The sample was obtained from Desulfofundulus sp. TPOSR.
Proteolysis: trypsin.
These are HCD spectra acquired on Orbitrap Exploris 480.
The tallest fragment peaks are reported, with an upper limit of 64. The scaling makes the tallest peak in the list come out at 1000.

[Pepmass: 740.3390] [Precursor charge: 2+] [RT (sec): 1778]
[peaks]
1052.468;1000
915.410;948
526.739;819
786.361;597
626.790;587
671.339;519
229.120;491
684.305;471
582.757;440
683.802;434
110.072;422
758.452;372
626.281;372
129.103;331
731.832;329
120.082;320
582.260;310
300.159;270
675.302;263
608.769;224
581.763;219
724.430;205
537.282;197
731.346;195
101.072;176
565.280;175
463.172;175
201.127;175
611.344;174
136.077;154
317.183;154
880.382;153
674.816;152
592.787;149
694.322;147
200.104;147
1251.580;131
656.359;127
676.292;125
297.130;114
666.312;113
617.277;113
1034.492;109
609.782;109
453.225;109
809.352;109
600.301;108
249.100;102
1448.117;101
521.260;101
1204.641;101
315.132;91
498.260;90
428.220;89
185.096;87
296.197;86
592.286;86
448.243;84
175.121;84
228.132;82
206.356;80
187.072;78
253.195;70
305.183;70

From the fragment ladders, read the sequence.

Precursor m/z = 740.3390, charge = 2+, neutral mass = 1478.663 Da.

y ions, from the C-terminus, starting at water plus a proton (19.018):
y2 297.130: +278.112 = a gap (could be F + M, in either order)
y3 453.225: +156.095 = R
y4 600.301: +147.076 = F
y5 671.339: +71.038 = A
y6 786.361: +115.022 = D
y7 915.410: +129.049 = E
y8 1052.468: +137.058 = H
y10 1251.580: +199.112 = a gap (could be A + Q, in either order)
The whole peptide (MH+) lies 228.09 above the last y ion, matching a gap (could be M + P, or N + N, in either order)

b series (read from the N-terminus; start 1.007, a proton):
b2 229.120: +228.113 = a gap (could be D + L/I, or E + V, or M + P, in either order)
b3 300.159: +71.039 = A
b4 428.220: +128.061 = Q
b5 565.280: +137.060 = H
b6 694.322: +129.042 = E
b7 809.352: +115.030 = D
b8 880.382: +71.030 = A

Partial sequence: [gap 228.113]AQHEDAFR[gap 278.112].

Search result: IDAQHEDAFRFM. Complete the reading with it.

Gap 228.113 -> ID (228.111)
Gap 278.112 -> FM (278.109)
The peptide's calculated mass is 1478.661 Da.

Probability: 90%
Interpreted peaks: 101.07 is Q immonium; 110.07 is H immonium; 120.08 is F immonium; 187.07 is int(DA); 200.10 is int(AQ); 201.13 is a2; 229.12 is b2; 297.13 is y2; 300.16 is b3; 315.13 is int(DAQ); 428.22 is b4; 453.23 is y3; 526.74 is y8^2; 537.28 is a5; 565.28 is b5; 581.76 is y9-H2O^2; 582.26 is y9-NH3^2; 582.76 is y9-NH3^2 13C; 592.29 is b10^2; 600.30 is y4; 617.28 is y10-H2O^2; 626.28 is y10^2; 671.34 is y5; 683.80 is y11^2; 684.31 is y11^2 13C; 694.32 is b6; 731.35 is precursor-H2O^2; 731.83 is precursor-NH3^2; 786.36 is y6; 809.35 is b7; 880.38 is b8; 915.41 is y7; 1052.47 is y8; 1251.58 is y10